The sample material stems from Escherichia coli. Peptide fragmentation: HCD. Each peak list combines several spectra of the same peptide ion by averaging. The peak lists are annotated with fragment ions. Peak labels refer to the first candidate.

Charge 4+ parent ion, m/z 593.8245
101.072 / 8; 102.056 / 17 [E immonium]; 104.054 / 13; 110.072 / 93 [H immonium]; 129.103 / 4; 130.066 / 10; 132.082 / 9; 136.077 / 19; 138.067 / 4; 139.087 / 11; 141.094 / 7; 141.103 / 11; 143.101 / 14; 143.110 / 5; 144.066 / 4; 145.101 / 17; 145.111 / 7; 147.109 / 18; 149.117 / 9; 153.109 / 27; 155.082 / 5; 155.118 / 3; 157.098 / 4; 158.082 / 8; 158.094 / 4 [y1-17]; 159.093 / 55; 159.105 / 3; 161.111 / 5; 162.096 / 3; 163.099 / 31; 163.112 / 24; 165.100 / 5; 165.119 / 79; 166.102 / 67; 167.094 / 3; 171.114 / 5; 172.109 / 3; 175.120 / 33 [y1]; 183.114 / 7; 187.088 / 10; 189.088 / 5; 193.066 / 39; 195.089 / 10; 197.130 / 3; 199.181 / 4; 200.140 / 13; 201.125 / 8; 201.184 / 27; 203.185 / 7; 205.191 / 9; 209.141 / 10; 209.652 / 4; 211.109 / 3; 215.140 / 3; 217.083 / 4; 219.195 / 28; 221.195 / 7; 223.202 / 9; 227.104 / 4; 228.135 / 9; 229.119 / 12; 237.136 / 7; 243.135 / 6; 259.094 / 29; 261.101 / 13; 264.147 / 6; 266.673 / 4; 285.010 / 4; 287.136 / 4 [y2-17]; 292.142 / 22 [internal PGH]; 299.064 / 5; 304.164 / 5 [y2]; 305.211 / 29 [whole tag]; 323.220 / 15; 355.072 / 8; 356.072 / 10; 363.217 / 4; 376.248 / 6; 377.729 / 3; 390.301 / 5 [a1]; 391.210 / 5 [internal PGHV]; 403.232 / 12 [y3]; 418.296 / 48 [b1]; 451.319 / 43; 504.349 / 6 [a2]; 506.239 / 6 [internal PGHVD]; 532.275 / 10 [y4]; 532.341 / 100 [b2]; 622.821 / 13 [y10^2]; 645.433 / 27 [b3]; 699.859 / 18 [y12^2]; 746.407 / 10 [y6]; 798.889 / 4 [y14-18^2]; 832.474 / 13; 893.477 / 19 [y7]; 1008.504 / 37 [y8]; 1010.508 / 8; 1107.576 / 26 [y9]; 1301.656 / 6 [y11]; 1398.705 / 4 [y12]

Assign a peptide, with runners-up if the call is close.
(itraq8)-INIIDTPGHVDFTIEVER
Certainty: very high
Not ruled out: nothing close

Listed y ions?
y1, y2, y3, y4, y6, y7, y8, y9, y10, y11 and y12.

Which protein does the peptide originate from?
Elongation factor G (fusA, P0A6M8), residues 84 to 101.

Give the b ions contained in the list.
b1, b2 and b3.

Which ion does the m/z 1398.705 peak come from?
Identity of m/z 1398.705: y12 - the last 12 residues (PGHVDFTIEVER), charge 1+.